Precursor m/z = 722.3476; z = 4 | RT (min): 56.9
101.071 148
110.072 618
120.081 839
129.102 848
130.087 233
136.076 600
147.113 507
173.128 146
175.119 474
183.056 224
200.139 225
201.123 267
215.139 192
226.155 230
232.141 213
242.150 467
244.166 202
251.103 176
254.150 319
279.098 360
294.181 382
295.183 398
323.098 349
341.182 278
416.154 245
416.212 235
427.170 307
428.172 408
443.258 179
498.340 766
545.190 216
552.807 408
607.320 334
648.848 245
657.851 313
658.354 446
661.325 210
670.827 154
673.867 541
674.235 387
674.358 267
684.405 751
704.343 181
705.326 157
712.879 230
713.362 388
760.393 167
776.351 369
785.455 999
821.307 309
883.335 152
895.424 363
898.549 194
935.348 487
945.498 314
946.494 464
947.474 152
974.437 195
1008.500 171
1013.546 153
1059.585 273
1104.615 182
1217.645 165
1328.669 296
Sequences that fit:
1. [+27.9949]-SYHEEFNPPKEPM[+15.9949]KDDITGEPLIR - likely, 75%
2. S[+27.9949]YHEEFNPPKEPM[+15.9949]KDDITGEPLIR - long shot, 10%
3. anything else - long shot, 15%
Localization is not certain.
From protein: Adenylate kinase 2, mitochondrial (AK2, P54819)
Assignments (top candidate):
175.119 → y1
498.340 → y4
684.405 → y6
785.455 → y7
898.549 → y8
1013.546 → y9
279.098 → b2
416.154 → b3
545.190 → b4
674.235 → b5
821.307 → b6
935.348 → b7
251.103 → a2
110.072 → Imm-H
120.081 → Imm-F
136.076 → Imm-Y

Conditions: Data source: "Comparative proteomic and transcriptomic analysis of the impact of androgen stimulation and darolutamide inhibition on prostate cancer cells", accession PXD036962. The sample was taken from Homo sapiens. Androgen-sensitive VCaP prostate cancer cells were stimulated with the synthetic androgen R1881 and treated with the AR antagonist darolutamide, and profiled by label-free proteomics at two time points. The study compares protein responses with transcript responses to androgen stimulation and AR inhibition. Recorded for this sample: strain: VCaP; material: prostate cancer cell line. Digestion: trypsin. Instrument and fragmentation method: Q Exactive Plus, HCD.